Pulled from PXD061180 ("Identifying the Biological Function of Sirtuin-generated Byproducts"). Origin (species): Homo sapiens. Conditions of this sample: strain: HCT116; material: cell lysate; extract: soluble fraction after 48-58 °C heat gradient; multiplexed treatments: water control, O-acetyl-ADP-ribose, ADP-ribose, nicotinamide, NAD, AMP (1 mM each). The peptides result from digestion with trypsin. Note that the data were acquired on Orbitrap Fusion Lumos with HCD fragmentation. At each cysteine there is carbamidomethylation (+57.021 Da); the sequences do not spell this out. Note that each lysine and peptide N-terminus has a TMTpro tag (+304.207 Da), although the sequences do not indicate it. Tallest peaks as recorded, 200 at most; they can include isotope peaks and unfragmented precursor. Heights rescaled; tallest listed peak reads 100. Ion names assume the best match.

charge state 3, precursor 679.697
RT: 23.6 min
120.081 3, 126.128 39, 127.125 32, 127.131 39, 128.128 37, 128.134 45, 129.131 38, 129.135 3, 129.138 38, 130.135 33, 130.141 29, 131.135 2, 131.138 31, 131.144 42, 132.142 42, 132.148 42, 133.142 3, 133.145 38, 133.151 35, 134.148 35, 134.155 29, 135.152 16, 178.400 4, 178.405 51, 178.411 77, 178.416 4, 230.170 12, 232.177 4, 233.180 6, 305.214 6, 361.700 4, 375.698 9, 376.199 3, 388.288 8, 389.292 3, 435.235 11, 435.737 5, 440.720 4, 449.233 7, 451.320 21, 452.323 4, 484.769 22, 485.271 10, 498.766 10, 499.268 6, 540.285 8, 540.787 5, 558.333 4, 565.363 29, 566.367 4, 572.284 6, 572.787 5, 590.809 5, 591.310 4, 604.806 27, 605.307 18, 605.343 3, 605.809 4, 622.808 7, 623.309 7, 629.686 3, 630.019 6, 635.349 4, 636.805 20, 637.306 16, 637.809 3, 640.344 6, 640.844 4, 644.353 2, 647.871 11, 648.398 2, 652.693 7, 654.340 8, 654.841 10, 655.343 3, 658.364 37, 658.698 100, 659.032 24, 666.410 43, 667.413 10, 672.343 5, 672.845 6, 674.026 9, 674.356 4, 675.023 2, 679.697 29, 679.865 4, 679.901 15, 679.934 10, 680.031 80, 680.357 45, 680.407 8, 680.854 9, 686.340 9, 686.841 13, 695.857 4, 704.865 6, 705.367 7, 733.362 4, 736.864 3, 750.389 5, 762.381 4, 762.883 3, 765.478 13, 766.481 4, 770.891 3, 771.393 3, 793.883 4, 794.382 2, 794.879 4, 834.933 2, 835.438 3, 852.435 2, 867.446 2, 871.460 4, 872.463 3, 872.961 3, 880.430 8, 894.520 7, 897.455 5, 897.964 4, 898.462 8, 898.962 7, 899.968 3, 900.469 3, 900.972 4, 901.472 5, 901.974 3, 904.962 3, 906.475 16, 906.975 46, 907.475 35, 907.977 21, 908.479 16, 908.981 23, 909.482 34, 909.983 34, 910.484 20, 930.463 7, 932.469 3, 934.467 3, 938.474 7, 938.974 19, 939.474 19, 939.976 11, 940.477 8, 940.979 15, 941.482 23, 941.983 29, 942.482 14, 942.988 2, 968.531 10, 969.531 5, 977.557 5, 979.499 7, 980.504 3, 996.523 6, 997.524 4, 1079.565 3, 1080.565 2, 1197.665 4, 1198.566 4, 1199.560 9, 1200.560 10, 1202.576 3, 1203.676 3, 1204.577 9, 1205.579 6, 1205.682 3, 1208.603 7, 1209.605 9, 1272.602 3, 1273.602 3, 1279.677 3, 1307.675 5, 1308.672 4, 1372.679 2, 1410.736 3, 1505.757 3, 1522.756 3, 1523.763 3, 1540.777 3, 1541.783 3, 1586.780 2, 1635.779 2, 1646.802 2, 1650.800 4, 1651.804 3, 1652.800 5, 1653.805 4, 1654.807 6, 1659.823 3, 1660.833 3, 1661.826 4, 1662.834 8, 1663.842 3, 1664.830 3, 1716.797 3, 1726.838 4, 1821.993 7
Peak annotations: 120.08 [imm(F)], 126.13 [tag reporter], 127.13 [tag reporter], 127.13 [tag reporter], 128.13 [tag reporter], 128.13 [tag reporter], 129.13 [tag reporter], 129.14 [tag reporter], 129.14 [tag reporter], 130.14 [tag reporter], 130.14 [tag reporter], 131.14 [tag reporter], 131.14 [tag reporter], 131.14 [tag reporter], 132.14 [tag reporter], 132.15 [tag reporter], 133.14 [tag reporter], 133.15 [tag reporter], 133.15 [tag reporter], 134.15 [tag reporter], 134.16 [tag reporter], 135.15 [tag reporter], 305.21 [intact tag], 375.70 [b3++], 376.20 [b3++ M+1], 440.72 [b4-NH3++], 449.23 [b4++], 451.32 [y1], 452.32 [y1 M+1], 498.77 [b5++], 499.27 [b5++ M+1], 565.36 [y2], 566.37 [y2 M+1], 572.28 [b6++], 572.79 [b6++ M+1], 635.35 [y8-H2O++], 636.81 [b7++], 637.31 [b7++ M+1], 637.81 [b7++ M+2], 644.35 [y8++], 648.40 [y3-H2O], 658.36 [precursor-CH4SO+++], 666.41 [y3], 667.41 [y3 M+1], 674.03 [precursor-NH3+++], 674.36 [precursor-NH3+++ M+1], 679.70 [precursor+++], 686.34 [b8++], 686.84 [b8++ M+1], 733.36 [b3-NH3], 736.86 [b9++], 750.39 [b3], 765.48 [y4], 766.48 [y4 M+1], 793.88 [b10++], 794.38 [b10++ M+1], 794.88 [b10++ M+2], 880.43 [b4-NH3], 894.52 [y5], 897.46 [b4], 968.53 [a5], 969.53 [a5 M+1], 977.56 [y6-CH4SO], 979.50 [b5-NH3], 980.50 [b5-NH3 M+1], 996.52 [b5], 997.52 [b5 M+1], 1079.57 [b6-CH4SO], 1080.57 [b6-CH4SO M+1], 1208.60 [b7-CH4SO], 1209.61 [b7-CH4SO M+1], 1272.60 [b7], 1273.60 [b7 M+1], 1307.68 [b8-CH4SO], 1308.67 [b8-CH4SO M+1], 1522.76 [b10-CH4SO], 1523.76 [b10-CH4SO M+1]
Interpretation: RCEFVM(+15.99)EVTNK
Confidence: confident
PTMs: oxidation on M6
Theoretical neutral mass: 2036.0680 Da
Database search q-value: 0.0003
Organism: Homo sapiens
Precursor neutral mass: 2036.069 Da